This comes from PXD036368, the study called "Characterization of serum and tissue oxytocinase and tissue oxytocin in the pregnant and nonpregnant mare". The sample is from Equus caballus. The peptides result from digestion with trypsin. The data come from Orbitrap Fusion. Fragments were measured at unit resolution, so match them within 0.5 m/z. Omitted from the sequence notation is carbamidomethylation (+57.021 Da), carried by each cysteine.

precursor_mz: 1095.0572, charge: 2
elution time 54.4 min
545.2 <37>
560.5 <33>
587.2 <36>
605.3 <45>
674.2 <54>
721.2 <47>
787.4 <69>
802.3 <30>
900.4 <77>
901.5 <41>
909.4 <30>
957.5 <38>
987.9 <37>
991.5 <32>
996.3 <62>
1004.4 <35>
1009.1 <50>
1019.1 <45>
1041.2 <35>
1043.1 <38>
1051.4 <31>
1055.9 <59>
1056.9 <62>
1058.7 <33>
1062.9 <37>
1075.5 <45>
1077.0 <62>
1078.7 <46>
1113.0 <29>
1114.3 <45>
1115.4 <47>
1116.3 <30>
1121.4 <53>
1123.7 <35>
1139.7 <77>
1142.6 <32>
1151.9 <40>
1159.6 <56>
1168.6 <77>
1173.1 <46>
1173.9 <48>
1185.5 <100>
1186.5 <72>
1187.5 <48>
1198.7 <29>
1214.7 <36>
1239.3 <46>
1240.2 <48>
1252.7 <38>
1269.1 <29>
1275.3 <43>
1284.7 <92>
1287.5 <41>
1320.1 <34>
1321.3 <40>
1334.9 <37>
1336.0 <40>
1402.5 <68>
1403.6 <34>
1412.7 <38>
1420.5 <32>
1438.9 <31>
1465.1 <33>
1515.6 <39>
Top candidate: VVNDDFSQVADVLLEDGVVR
Confidence: fairly high
Theoretical neutral mass: 2188.1012 Da | Matched intensity: 25% | Cleavages seen: 7 of 19 | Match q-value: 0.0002 | Protein: Dihydropyrimidinase (DPYS, A0A9L0RAI7) | Location: 14-33 | Species: Equus caballus
Fragment annotation:
545.2 <37> "y5"
560.5 <33> "none"
587.2 <36> "none"
605.3 <45> "none"
674.2 <54> "y6"
721.2 <47> "none"
787.4 <69> "y7"
802.3 <30> "none"
900.4 <77> "y8"
901.5 <41> "y8 isotope"
909.4 <30> "none"
957.5 <38> "none"
987.9 <37> "none"
991.5 <32> "none"
996.3 <62> "none"
1004.4 <35> "b9"
1009.1 <50> "none"
1019.1 <45> "none"
1041.2 <35> "none"
1043.1 <38> "none"
1051.4 <31> "none"
1055.9 <59> "none"
1056.9 <62> "none"
1058.7 <33> "none"
1062.9 <37> "none"
1075.5 <45> "none"
1077.0 <62> "none"
1078.7 <46> "none"
1113.0 <29> "none"
1114.3 <45> "none"
1115.4 <47> "none"
1116.3 <30> "none"
1121.4 <53> "none"
1123.7 <35> "none"
1139.7 <77> "none"
1142.6 <32> "none"
1151.9 <40> "none"
1159.6 <56> "none"
1168.6 <77> "none"
1173.1 <46> "none"
1173.9 <48> "none"
1185.5 <100> "y11"
1186.5 <72> "y11 isotope"
1187.5 <48> "none"
1198.7 <29> "none"
1214.7 <36> "none"
1239.3 <46> "none"
1240.2 <48> "none"
1252.7 <38> "none"
1269.1 <29> "none"
1275.3 <43> "none"
1284.7 <92> "y12"
1287.5 <41> "none"
1320.1 <34> "none"
1321.3 <40> "none"
1334.9 <37> "none"
1336.0 <40> "none"
1402.5 <68> "b13"
1403.6 <34> "b13 isotope"
1412.7 <38> "y13"
1420.5 <32> "none"
1438.9 <31> "none"
1465.1 <33> "none"
1515.6 <39> "none"